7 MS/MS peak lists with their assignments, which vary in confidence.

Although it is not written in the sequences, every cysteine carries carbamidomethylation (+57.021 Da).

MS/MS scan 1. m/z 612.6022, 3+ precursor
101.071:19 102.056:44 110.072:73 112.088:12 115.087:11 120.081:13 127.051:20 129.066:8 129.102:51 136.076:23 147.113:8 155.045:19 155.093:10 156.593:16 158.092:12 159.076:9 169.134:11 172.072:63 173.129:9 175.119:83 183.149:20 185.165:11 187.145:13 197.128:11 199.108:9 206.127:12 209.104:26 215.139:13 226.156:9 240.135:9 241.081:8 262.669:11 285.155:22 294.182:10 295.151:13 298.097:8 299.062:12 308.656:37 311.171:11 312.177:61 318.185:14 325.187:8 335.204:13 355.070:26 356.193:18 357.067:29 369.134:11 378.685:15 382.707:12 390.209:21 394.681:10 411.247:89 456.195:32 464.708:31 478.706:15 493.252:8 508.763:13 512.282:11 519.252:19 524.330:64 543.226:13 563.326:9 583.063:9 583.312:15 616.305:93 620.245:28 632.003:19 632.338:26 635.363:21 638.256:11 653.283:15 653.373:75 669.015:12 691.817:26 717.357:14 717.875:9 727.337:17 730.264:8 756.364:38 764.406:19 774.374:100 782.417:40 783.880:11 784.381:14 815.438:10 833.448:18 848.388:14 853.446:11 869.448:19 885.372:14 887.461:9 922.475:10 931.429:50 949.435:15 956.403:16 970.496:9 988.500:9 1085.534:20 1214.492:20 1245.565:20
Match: GNLAHCYS(ph)AEELVHR, confident, 99%
PTMs: phosphorylation on S8
Molecular formula: C74H115N24O27PS
Order taken from the database: G1-N2, Y7-S8
Annotation:
175.12: y1
312.18: y2
156.59: y2²⁺
411.25: y3
206.13: y3²⁺
524.33: y4
262.67: y4²⁺
653.37: y5
782.42: y6
853.45: y7
172.07: b2
285.16: b3
356.19: b4
493.25: b5
653.28: b6
158.09: y1-NH3
295.15: y2-NH3
635.36: y5-H2O
318.19: y5-H2O²⁺
764.41: y6-H2O
382.71: y6-H2O²⁺
922.48: y8-H3PO4
1085.53: y9-H3PO4
1245.57: y10-H3PO4
691.82: y11-H3PO4²⁺
727.34: y12-H3PO4²⁺
783.88: y13-H3PO4²⁺
155.05: b2-NH3
885.37: b8-H3PO4
956.40: b9-H3PO4
478.71: b9-H3PO4²⁺
543.23: b10-H3PO4²⁺
1214.49: b11-H3PO4
209.10: int AH
298.10: int HC
369.13: int AHC
102.06: imm(E)
110.07: imm(H)
112.09: imm(R-NH3)
136.08: imm(Y)
784.38: y13-H3PO4²⁺ iso1

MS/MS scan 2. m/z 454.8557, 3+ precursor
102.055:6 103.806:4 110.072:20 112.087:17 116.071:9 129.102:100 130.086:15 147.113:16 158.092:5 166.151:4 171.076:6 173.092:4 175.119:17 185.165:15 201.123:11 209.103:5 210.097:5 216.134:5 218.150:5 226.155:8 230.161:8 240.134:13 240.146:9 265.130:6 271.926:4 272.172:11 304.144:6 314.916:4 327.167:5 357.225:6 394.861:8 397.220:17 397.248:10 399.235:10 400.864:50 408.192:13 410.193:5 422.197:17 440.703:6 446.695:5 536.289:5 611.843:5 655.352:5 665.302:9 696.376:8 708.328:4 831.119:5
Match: RM(ox)PSS(ph)GDKCTK, possible, 55%; else RM(ox)PS(ph)SGDKCTK, possible, 45%
The peaks do not settle the modification site.
Annotation for the first candidate:
147.11: y1
408.19: y3
536.29: y4
708.33: y6
304.14: b2
129.10: y1-H2O
130.09: y1-NH3
116.07: y2-NH3²⁺
240.15: b2-CH4SO
422.20: precursor-H3PO4³⁺
112.09: imm(R-NH3)

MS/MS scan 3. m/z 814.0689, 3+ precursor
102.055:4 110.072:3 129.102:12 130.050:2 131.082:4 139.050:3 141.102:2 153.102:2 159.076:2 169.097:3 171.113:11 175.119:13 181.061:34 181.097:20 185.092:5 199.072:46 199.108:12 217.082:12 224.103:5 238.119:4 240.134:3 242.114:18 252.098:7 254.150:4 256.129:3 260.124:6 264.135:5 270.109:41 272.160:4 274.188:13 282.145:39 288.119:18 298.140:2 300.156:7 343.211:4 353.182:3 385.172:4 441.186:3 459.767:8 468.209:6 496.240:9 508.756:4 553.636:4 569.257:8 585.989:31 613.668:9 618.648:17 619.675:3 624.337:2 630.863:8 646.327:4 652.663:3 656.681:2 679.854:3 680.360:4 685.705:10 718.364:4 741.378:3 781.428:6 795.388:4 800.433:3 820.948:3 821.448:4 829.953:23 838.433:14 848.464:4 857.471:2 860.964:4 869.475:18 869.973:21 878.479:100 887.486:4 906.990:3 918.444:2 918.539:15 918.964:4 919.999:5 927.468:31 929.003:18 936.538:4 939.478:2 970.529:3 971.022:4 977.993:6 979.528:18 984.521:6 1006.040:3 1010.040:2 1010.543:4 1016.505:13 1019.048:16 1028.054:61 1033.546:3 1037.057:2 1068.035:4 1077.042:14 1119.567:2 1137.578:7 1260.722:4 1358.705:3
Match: (ac)-SSAPTTPPSVDKVDGFSRKS(ph)VR, likely, 80%; else (ac)-SSAPTTPPSVDKVDGFS(ph)RKSVR, unlikely, 15%
The peaks do not settle the modification site.
Annotation for the first candidate:
175.12: y1
274.19: y2
441.19: y3
1016.51: y8
508.76: y8²⁺
1358.71: y11
679.85: y11²⁺
927.47: y16²⁺
977.99: y17²⁺
1077.04: y19²⁺
718.36: y19³⁺
130.05: b1
217.08: b2
288.12: b3
385.17: b4
343.21: y3-H3PO4
795.39: y6-NH3
459.77: y8-H3PO4²⁺
1033.55: y9-H3PO4
1260.72: y11-H3PO4
630.86: y11-H3PO4²⁺
829.95: y15-H3PO4²⁺
878.48: y16-H3PO4²⁺
918.96: y16-NH3²⁺
929.00: y17-H3PO4²⁺
979.53: y18-H3PO4²⁺
1028.05: y19-H3PO4²⁺
1068.04: y19-H2O²⁺
199.07: b2-H2O
270.11: b3-H2O
468.21: b5-H2O
569.26: b6-H2O
646.33: b13-H2O²⁺
102.06: a1
260.12: a3
131.08: int SA-CO
141.10: int AP-CO
159.08: int SA
169.10: int AP
171.11: int PT-CO
181.10: int PT-H2O
185.09: int PS
199.11: int PT
238.12: int SAP-H2O
256.13: int SAP
264.14: int PPS-H2O
282.15: int PPS
300.16: int PTT
496.24: int PPSVD
624.34: int PPSVDK
680.36: y11²⁺ iso1

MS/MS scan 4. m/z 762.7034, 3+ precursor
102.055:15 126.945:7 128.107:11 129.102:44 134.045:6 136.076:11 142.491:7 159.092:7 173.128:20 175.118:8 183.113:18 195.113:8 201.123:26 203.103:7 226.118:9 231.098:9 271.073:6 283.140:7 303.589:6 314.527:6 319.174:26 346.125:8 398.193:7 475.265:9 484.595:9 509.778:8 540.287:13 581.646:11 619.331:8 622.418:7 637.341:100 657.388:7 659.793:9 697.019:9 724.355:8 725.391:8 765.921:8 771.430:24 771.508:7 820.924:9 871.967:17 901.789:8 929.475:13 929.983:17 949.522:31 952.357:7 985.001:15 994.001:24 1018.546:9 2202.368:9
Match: unknown

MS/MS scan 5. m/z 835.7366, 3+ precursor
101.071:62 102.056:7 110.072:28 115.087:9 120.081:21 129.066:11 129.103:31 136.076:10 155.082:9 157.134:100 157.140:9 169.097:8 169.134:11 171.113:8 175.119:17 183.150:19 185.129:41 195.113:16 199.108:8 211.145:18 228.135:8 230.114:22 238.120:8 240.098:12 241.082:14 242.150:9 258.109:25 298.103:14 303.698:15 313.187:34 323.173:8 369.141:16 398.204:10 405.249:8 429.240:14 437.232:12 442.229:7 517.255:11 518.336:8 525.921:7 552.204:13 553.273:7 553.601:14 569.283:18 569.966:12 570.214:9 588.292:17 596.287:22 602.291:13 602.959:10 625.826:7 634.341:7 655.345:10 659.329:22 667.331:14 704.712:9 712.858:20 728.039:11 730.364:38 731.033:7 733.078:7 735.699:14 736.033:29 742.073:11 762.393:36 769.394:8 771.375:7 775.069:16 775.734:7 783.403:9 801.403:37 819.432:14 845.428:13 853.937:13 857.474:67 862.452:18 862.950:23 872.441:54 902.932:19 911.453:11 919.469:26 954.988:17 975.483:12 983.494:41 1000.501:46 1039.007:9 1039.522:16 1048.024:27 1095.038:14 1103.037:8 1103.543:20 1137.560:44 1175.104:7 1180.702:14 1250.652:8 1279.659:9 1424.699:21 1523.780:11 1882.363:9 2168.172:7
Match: AIQEGANSIVSSLHQAAAAACLS(ph)R, confident, 99%
PTMs: phosphorylation on S23
Molecular formula: C100H170N33O38PS
Order taken from the database: A1-I2, G5-N7, I9-S23
Annotation:
175.12: y1
911.45: y17²⁺
185.13: b2
313.19: b3
442.23: b4
771.38: b8
517.26: y4-H3PO4
588.29: y5-H3PO4
659.33: y6-H3PO4
730.36: y7-H3PO4
801.40: y8-H3PO4
872.44: y9-H3PO4
1000.50: y10-H3PO4
1137.56: y11-H3PO4
569.28: y11-H3PO4²⁺
1250.65: y12-H3PO4
625.83: y12-H3PO4²⁺
1424.70: y14-H3PO4
712.86: y14-H3PO4²⁺
1523.78: y15-H3PO4
762.39: y15-H3PO4²⁺
862.45: y17-H3PO4²⁺
902.93: y17-NH3²⁺
919.47: y18-H3PO4²⁺
954.99: y19-H3PO4²⁺
1048.02: y21-H3PO4²⁺
553.27: b6-NH3
157.13: a2
129.07: int GA
230.11: int QE-CO
240.10: int QE-H2O
242.15: int IQ
258.11: int QE
101.07: imm(Q)
102.06: imm(E)
110.07: imm(H)
862.95: y17-H3PO4²⁺ iso1

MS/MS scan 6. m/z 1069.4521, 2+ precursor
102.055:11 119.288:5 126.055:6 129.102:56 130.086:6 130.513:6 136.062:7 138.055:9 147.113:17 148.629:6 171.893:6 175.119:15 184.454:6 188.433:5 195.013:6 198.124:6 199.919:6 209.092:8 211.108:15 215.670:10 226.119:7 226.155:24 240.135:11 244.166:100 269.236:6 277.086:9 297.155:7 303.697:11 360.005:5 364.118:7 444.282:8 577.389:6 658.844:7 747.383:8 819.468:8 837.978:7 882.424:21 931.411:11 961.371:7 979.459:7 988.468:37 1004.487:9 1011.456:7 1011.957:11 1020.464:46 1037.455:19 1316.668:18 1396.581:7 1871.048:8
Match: no reliable match

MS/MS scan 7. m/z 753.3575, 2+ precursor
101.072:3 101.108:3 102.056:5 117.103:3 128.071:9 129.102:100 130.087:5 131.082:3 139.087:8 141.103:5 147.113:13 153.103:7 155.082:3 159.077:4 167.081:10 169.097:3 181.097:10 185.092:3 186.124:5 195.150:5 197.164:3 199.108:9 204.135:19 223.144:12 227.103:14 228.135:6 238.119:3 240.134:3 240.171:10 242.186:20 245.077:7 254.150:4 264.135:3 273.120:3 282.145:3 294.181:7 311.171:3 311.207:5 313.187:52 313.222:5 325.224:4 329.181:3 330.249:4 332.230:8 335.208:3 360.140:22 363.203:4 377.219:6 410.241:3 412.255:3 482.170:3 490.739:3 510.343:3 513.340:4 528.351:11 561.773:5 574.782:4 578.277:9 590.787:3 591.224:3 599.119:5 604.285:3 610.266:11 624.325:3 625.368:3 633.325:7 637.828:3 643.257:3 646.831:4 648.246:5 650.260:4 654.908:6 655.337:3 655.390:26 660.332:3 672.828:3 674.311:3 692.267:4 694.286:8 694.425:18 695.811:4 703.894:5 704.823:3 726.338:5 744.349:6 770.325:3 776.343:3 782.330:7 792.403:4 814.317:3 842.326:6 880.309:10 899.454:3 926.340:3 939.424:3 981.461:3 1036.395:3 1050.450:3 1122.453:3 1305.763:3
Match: no peptide assigned

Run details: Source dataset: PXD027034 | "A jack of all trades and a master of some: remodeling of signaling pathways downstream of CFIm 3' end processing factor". The sample comes from Homo sapiens. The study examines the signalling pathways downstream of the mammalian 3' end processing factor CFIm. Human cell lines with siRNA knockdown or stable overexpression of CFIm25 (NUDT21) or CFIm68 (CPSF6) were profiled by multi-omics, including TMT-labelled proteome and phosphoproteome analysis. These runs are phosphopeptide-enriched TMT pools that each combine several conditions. The mass spectrometer used for acquisition was Q Exactive HF.